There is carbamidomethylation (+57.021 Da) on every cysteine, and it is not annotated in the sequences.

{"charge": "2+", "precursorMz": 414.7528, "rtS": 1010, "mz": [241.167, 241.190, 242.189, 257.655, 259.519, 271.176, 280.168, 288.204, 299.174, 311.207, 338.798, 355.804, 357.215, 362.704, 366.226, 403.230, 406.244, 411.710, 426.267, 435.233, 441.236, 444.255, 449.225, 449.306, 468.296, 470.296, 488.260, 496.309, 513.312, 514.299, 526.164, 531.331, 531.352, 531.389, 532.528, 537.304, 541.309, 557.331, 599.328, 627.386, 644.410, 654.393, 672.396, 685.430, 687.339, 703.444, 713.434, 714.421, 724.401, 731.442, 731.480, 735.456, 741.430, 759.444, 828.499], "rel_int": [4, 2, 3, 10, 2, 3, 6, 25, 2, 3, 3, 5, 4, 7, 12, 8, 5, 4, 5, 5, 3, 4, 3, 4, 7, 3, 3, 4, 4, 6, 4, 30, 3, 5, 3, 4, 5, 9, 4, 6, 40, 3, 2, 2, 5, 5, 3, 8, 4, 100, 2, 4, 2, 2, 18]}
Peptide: PSLKDLR (prob. 99%)
PTMs: none | Error: +5.5 ppm | Share of listed intensity explained: 70% | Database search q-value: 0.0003 | Taxon: Brucella abortus | Residues the ladder does not order: none
Fragment ions: 242.189 = int. LK, 257.655 = y(4)-NH3++, 271.176 = y(2)-NH3, 280.168 = b(3)-H2O, 288.204 = y(2), 357.215 = y(6)-H2O++, 366.226 = y(6)++, 403.230 = y(3), 406.244 = precursor-NH3++, 426.267 = b(4), 470.296 = int. LKDL, 513.312 = y(4)-H2O, 514.299 = y(4)-NH3, 531.331 = y(4), 627.386 = y(5)-NH3, 644.410 = y(5), 654.393 = b(6), 713.434 = y(6)-H2O, 714.421 = y(6)-NH3, 731.442 = y(6), 828.499 = precursor

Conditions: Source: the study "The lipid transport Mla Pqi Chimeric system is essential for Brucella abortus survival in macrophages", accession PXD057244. In terms of species, the sample is from Brucella abortus. Sample details: material: cell lysate; extract: Strep-tag affinity pull-down of MpcA (MagStrep XT beads). Protein digestion was performed with trypsin. Spectra from timsTOF Pro.